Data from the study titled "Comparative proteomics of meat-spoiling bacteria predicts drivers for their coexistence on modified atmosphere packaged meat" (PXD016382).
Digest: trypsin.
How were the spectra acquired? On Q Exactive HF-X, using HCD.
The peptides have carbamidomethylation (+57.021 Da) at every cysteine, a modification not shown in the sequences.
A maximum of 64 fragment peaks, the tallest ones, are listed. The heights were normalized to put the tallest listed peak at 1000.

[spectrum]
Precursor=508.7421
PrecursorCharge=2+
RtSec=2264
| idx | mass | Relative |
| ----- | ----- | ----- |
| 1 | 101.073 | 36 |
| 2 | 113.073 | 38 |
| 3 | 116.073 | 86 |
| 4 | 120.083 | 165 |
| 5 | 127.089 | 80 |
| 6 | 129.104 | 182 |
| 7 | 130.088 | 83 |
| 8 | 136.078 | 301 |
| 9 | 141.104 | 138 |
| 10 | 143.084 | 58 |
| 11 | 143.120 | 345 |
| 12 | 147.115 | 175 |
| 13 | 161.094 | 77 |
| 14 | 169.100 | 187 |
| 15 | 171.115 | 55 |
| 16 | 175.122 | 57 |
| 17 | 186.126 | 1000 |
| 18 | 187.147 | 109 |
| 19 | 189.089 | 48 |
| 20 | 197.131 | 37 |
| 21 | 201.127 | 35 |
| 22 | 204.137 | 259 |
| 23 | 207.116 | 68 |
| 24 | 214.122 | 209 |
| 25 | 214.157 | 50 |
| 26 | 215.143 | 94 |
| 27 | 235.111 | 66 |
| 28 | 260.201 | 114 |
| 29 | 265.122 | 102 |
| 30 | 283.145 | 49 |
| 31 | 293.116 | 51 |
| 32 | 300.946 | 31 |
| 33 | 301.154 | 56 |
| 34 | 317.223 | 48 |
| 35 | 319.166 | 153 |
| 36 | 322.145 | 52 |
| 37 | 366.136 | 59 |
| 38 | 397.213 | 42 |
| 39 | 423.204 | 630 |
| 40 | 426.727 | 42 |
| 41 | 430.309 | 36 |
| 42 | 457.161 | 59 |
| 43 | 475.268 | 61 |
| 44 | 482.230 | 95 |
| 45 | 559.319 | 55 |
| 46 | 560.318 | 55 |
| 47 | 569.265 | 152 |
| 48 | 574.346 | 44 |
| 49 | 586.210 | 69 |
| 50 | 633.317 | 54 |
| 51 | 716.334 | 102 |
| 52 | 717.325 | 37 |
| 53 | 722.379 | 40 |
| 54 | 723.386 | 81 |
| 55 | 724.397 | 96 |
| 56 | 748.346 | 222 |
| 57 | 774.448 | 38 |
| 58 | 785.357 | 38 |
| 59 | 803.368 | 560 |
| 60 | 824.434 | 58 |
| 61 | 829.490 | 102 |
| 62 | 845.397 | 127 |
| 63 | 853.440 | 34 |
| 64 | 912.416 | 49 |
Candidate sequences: {"NVSFSYDGK": "strong"}
Modifications: none; Molecular formula: C45H65N11O16; Error: +8.4 ppm; Bonds covered: 7 of 8; Taxon: Brochothrix thermosphacta; Neutral mass: 1015.470 Da; Order not shown by the fragments: N1-V2
Fragment assignments: 120.083 = immonium F | 129.104 = y1-H2O | 130.088 = y1-NH3 | 136.078 = immonium Y | 147.115 = y1 | 186.126 = a2 | 204.137 = y2 | 207.116 = int(SF-CO) | 214.122 = b2 | 235.111 = int(SF) | 283.145 = b3-H2O | 301.154 = b3 | 319.166 = y3 | 322.145 = int(SFS) | 366.136 = int(SYD) | 482.230 = y4 | 569.265 = y5 | 716.334 = y6 | 785.357 = y7-H2O | 803.368 = y7